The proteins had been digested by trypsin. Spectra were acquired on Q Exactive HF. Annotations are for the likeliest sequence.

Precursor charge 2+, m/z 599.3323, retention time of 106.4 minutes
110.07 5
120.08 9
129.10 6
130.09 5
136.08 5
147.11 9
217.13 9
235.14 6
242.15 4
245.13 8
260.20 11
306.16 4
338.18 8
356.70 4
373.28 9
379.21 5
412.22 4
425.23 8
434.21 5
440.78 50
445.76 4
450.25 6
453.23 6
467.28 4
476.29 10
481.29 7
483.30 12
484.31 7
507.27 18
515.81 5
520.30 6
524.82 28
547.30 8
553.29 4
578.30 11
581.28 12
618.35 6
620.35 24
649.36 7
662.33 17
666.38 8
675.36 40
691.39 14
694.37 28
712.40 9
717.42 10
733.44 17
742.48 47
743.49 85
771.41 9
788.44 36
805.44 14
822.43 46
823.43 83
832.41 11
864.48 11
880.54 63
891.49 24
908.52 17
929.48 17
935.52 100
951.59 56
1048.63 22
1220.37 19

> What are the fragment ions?
y1 +K = 147.11, y2 +L = 260.20, y5 +QET = 618.35, y6 +V = 717.42, y7 +F = 864.48, y8 +A = 935.52, y1-H2O = 129.10, y1-NH3 = 130.09, b2-H2O = 245.13, a2 = 235.14, Imm-F = 120.08, Imm-Y = 136.08

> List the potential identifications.
VYAFVQETLK - almost certain
Likely also present: FPAHGALQLLK/2 at m/z 597.85, with y3 = 373.28, b4 = 453.23, b6 = 581.28, b7 = 694.37, y7 = 742.48